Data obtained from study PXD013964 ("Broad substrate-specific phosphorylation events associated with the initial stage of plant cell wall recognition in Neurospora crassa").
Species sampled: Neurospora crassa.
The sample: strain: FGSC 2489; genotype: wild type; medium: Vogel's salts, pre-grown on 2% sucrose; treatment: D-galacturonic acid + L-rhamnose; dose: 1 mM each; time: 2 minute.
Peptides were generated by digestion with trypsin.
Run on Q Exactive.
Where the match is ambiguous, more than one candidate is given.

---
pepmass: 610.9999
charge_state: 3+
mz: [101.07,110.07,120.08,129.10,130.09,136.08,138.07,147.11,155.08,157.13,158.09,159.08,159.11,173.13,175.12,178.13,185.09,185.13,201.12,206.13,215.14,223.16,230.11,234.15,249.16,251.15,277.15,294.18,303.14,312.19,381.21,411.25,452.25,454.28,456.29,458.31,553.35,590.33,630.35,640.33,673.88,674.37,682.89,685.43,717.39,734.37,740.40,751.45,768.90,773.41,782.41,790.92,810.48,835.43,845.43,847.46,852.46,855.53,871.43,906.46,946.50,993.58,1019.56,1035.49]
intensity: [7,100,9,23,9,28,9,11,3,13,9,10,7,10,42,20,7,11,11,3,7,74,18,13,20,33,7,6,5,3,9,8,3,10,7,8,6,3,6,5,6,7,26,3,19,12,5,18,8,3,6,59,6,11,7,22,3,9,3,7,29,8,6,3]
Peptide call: HITDQSLERPTPPLAR - 99%
Mods: none
Elemental formula: C79H131N25O25
Calculated monoisotopic mass: 1829.9748 Da
Precursor mass error: +1.7 ppm
Matched intensity: 56%
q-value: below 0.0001
Source protein: Small ribosomal subunit protein uS15m (mrps28, Q1K5G1)
Residues: 210-225
Order not shown by the fragments: Q5-E8, P10-T11, P13-A15
Peaks accounted for:
175.12: y1
456.29: y4
553.35: y5
751.45: y7
454.28: y8 2+
682.89: y12 2+
740.40: y13 2+
790.92: y14 2+
847.46: y15 2+
251.15: b2
158.09: y1-NH3
1019.56: y9-NH3
673.88: y12-H2O 2+
674.37: y12-NH3 2+
782.41: y14-NH3 2+
223.16: a2
157.13: internal LA-CO
173.13: internal SL-CO
185.13: internal LA
201.12: internal SL
215.14: internal IT
101.07: immonium Q
110.07: immonium H